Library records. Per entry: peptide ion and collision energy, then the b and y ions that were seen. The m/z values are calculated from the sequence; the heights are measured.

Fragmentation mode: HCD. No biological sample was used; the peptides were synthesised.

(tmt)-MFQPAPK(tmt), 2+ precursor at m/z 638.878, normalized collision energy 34
361.211 46 b1
376.276 15 y1
473.328 87 y2
508.279 35 b2
544.366 8 y3
636.338 88 b3
641.418 100 y4
769.477 6 y5
804.428 29 b5
916.545 14 y6

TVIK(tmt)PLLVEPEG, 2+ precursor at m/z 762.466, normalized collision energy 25
201.123 3 b2
205.082 6 y2
302.135 100 y3
431.177 9 y4
497.847 6 b7++
547.381 9 b8++
611.902 15 b9++
671.465 25 b4
853.467 7 y8
881.602 7 b6
994.686 12 b7
1093.755 21 b8
1222.797 63 b9

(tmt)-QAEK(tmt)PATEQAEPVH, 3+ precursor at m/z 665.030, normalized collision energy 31
156.077 69 y1
255.145 3 y2
352.198 31 y3
358.229 2 b1
429.266 2 b2
458.287 11 b4++
542.332 4 b6++
592.856 4 b7++
657.377 11 b8++
718.391 2 y11++
721.406 15 b9++
756.925 20 b10++
818.431 1 y13++
821.446 100 b11++
869.972 23 b12++
919.507 51 b13++